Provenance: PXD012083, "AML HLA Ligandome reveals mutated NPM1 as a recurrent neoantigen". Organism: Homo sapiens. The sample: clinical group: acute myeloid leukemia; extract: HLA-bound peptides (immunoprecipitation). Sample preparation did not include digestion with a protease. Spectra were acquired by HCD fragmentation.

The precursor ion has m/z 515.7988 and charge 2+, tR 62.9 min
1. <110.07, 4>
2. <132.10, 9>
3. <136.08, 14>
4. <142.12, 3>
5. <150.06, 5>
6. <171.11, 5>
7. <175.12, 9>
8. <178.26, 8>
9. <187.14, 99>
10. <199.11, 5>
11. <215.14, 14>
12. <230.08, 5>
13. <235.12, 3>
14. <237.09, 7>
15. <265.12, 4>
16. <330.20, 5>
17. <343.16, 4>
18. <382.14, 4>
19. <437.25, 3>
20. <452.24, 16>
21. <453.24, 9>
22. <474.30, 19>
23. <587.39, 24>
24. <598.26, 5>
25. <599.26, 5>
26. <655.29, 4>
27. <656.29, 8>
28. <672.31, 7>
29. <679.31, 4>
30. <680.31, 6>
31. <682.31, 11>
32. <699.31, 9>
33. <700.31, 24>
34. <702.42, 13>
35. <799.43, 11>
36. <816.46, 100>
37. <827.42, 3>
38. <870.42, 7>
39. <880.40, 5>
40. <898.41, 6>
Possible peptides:
1. TINDISVLR, confident, 99%
Formula: C44H79N13O15 | Calculated monoisotopic mass: 1029.5819 Da | Share of listed intensity explained: 59% | Backbone bonds with an ion: 5 of 8 | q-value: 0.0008 | Source protein: Alanyl-tRNA editing protein Aarsd1 (AARSD1, Q9BTE6) | Location: 63-71 | Residues the ladder does not order: T1-I2, S6-L8
Peak assignments: 175.12 y1, 187.14 a2, 215.14 b2, 230.08 internal ND, 343.16 internal IND, 474.30 y4, 587.39 y5, 702.42 y6, 799.43 y7-NH3, 816.46 y7